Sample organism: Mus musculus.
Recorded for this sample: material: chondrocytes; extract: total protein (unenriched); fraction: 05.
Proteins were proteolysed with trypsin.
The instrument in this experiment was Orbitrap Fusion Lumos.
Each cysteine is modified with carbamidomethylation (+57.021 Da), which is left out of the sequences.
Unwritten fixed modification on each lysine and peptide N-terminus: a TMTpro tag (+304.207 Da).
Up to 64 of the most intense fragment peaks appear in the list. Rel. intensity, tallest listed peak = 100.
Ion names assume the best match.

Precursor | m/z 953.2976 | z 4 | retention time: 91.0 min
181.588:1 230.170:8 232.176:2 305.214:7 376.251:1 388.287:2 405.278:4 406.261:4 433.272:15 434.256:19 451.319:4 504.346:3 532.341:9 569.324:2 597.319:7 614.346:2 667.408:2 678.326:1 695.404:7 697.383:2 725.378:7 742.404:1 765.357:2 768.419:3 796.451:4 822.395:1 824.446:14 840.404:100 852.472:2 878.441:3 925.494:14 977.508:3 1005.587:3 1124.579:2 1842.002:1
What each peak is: y1 at 451.319 | y6 at 1005.587 | b3 at 678.326 | b4 at 765.357 | b5 at 878.441 | b6 at 977.508 | b7 at 1124.579 | tag ion at 305.214
Hits:
#1 N(deam)EESLVFVQTDKPIYKPEQTVK, 85%
Modifications: deamidation on N1
Formula: C149[13C]28H285N31[15N]8O51
Calculated monoisotopic mass: 3809.1609 Da
Mass error: +0.1 ppm
Cleavages seen: 7 of 21
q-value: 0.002
Protein: Alpha-2-macroglobulin (A2M, Q7SIH1)
Residues: 124-145
Organism: Bos taurus